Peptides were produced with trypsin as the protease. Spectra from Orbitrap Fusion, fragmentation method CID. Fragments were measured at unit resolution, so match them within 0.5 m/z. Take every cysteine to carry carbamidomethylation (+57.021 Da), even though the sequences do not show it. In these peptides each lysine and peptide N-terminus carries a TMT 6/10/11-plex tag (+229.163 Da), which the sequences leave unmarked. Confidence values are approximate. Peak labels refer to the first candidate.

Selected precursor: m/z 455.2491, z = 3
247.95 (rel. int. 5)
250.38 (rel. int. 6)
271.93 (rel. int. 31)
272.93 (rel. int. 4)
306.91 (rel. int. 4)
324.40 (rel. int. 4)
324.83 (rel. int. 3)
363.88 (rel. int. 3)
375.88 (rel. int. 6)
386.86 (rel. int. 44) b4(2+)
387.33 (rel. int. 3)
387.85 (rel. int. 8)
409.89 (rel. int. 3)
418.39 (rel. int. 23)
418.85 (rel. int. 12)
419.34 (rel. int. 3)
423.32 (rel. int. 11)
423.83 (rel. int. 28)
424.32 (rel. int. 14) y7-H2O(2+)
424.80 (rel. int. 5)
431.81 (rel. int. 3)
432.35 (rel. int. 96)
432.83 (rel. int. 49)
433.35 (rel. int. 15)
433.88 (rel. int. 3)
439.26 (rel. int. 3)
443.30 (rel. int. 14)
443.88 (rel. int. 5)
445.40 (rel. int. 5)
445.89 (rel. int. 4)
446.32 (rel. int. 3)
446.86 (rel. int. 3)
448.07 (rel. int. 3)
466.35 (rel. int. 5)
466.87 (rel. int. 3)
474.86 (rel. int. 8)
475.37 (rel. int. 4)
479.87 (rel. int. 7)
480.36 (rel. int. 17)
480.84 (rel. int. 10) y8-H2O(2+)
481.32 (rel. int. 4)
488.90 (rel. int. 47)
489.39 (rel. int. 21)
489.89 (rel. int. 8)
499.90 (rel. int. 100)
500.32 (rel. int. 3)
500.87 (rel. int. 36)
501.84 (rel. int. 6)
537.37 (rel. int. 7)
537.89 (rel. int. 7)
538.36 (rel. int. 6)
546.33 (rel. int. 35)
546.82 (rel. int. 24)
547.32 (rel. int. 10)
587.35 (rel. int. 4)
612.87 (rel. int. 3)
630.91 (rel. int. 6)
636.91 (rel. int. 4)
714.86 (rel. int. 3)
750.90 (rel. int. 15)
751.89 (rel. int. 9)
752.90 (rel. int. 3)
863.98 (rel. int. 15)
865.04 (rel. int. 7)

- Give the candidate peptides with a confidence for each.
  - RLLCESSNR [strong]